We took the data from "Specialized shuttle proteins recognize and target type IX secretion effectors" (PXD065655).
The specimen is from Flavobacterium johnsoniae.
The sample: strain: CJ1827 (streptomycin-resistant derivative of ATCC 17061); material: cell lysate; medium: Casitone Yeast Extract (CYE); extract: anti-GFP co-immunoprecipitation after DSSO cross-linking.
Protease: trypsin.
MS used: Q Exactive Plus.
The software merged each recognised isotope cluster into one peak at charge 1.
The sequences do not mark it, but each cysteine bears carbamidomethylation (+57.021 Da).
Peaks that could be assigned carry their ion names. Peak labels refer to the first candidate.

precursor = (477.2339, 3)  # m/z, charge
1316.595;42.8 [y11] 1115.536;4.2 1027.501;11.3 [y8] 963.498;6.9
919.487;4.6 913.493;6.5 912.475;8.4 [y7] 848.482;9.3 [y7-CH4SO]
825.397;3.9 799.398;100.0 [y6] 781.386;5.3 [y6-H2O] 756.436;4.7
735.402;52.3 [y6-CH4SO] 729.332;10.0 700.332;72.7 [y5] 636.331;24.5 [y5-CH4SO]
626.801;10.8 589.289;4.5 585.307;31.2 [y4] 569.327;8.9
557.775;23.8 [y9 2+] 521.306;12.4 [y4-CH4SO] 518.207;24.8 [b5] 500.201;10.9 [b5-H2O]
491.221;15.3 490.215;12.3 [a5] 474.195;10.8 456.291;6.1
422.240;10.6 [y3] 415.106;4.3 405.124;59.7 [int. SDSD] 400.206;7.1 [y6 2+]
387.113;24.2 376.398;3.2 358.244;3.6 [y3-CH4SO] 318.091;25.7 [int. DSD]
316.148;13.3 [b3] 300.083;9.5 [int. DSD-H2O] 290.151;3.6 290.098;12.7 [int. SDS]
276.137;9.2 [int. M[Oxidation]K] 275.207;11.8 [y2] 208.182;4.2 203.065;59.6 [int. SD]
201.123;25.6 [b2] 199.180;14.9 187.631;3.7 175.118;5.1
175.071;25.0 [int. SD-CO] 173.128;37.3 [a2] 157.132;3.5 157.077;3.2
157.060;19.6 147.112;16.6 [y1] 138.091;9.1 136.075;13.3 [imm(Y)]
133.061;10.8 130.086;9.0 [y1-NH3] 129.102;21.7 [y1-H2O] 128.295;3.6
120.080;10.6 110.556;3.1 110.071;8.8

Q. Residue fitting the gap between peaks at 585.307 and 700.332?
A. The peaks are 115.025 apart, matching aspartate (D) with residue mass 115.027.

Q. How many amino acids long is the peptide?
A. Residue count: 12.

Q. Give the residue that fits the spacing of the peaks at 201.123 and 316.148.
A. The gap equals 115.025 and corresponds to aspartate (D), which has a residue mass of 115.027.

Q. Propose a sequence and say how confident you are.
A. ISDSDIVDYM[Oxidation]KK
Probability: 99%